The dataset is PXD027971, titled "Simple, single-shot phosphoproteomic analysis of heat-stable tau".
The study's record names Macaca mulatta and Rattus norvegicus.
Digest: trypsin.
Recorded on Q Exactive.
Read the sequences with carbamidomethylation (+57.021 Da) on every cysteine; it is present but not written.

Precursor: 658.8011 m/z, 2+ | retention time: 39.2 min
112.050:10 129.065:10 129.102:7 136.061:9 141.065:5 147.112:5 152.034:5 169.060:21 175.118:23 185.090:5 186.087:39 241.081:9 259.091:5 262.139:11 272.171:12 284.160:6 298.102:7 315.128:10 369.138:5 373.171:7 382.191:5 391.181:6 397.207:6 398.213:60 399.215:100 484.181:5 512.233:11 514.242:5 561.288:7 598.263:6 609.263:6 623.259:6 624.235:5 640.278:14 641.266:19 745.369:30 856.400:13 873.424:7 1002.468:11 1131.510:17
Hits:
#1 GQEEQSPGLEDK | high
PTMs: none; Mass error: -1.2 ppm; Matched intensity: 39%; Cleavages seen: 8 of 11; Species: Rattus norvegicus; Stretches of unproven order: G1-Q2, S6-P7, G8-L9
Ions assigned: 129.102 y1-H2O | 147.112 y1 | 169.060 b2-NH3 | 186.087 b2 | 262.139 y2 | 298.102 b3-NH3 | 315.128 b3 | 373.171 y3-H2O | 391.181 y3 | 397.207 internal PGLE | 512.233 internal PGLED | 561.288 y5 | 745.369 y7 | 856.400 y8-NH3 | 873.424 y8 | 1002.468 y9 | 1131.510 y10